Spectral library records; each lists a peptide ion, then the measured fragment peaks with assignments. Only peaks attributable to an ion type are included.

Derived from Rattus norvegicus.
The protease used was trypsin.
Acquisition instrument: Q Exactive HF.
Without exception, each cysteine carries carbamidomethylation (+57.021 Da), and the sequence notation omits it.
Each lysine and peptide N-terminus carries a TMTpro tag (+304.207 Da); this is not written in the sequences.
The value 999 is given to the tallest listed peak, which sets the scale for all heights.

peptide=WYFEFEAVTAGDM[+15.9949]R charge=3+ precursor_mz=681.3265
120.081 999 imm. F
258.156 226 y2-CH4SO
305.214 127 intact tag
322.154 112 y2
491.292 140 b1
494.203 105 y4
501.242 94 y5-CH4SO
565.239 92 y5
602.289 290 y6-CH4SO
654.357 388 b2
666.288 206 y6
701.357 147 y7-CH4SO
765.356 90 y7
772.392 150 y8-CH4SO
801.425 325 b3
930.468 856 b4
1077.537 129 b5
1206.579 91 b6
Confidence: 0.99

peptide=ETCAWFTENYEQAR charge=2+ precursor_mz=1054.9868
175.119 57 y1
305.214 23 intact tag
374.214 49 y3
406.262 26 a1
434.257 97 b1
535.304 31 b2
667.339 23 a3
695.335 59 b3
738.379 30 a4
763.336 26 y6-NH3
766.372 110 b4
780.363 94 y6
909.405 30 y7
924.456 44 a5
952.451 104 b5
1010.453 67 y8
1099.520 61 b6
1157.521 101 y9
1200.567 27 b7
1329.609 26 b8
1343.600 92 y10
1414.639 68 y11
1443.652 21 b9
1574.669 59 y12
1606.714 22 b10
1675.716 117 y13
2108.963 999 precursor
Confidence: 0.99